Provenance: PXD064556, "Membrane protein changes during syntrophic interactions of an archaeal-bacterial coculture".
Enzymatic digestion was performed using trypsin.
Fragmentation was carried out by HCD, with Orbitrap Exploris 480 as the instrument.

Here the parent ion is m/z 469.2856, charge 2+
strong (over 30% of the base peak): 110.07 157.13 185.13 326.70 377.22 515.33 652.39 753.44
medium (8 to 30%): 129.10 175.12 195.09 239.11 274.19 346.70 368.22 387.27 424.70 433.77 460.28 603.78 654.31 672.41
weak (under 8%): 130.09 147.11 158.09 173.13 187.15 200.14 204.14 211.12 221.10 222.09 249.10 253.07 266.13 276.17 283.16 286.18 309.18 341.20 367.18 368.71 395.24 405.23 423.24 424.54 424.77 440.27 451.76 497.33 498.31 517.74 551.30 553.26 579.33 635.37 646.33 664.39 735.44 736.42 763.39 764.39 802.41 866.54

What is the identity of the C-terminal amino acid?
Arginine, written R.

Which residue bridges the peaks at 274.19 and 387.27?
The step is 113.08; leucine or isoleucine (L/I) has residue mass 113.08 and matches it.

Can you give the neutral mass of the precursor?
(m/z − 1.00728) × 2 = 936.557 Da.

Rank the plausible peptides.
ALTHQLVR (secure)

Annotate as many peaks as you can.
immonium H (110.07), a2 (157.13), y1-17 (158.09), y1 (175.12), b2 (185.13), int(TH-28) (211.12), int(TH-18) (221.10), int(TH) (239.11), int(HQ) (266.13), y2 (274.19), b3 (286.18), y5(2+) (326.70), int(THQ) (367.18), y6-18(2+) (368.22), y6-17(2+) (368.71), y6(2+) (377.22), y3 (387.27), a4 (395.24), b4 (423.24), y7-18(2+) (424.77), y7(2+) (433.77), prec-18(2+) (460.28), y4-17 (498.31), y4 (515.33), b5 (551.30), y5 (652.39), y6-18 (735.44), y6-17 (736.42), y6 (753.44)

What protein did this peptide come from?
Flavin-dependent thymidylate synthase (thyX, Q729U4, Nitratidesulfovibrio vulgaris), residues 82 to 89.

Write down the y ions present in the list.
y1, y2, y3, y4, y5, y6 and y7.